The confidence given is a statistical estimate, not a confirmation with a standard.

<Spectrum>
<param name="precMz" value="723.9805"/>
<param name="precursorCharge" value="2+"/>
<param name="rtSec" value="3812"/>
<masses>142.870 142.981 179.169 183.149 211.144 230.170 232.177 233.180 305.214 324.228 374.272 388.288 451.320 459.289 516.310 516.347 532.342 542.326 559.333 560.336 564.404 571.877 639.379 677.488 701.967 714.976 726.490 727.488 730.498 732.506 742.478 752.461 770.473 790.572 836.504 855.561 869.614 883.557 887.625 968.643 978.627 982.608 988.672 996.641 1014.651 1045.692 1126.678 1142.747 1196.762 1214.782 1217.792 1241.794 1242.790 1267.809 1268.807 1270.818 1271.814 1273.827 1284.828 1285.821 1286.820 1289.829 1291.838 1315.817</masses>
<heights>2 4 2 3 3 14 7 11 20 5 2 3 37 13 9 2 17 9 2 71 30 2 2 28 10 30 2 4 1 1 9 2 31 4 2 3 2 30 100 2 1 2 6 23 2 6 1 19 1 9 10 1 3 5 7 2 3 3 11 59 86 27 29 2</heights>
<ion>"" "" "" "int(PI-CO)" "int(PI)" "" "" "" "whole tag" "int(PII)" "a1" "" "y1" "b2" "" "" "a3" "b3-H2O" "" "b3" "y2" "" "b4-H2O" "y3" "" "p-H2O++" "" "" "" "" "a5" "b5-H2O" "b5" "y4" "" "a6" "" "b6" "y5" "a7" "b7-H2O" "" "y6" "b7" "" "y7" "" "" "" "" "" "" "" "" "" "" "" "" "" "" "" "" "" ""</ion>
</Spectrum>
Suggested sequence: (tmtpro)-PGTPIILK(tmtpro) (confidence 99%)
PTMs: a TMTpro tag on the N-terminus and a TMTpro tag on K8; Formula: C56[13C]14H121N11[15N]4O16; Error: -0.2 ppm; Explained intensity: 57%; Bond coverage: 7 of 7; Source protein: Plexin-A4 (Plxna4, Q80UG2); Neutral mass: 1445.946 Da; Residues whose order the peaks leave open: none

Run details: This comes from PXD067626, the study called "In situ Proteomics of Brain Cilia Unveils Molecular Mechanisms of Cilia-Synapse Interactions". The origin of the sample is Mus musculus. Recorded for this sample: extract: streptavidin-enriched biotinylated proteins; fraction: fraction 10. For digestion, trypsin was used. Precursors were fragmented using HCD.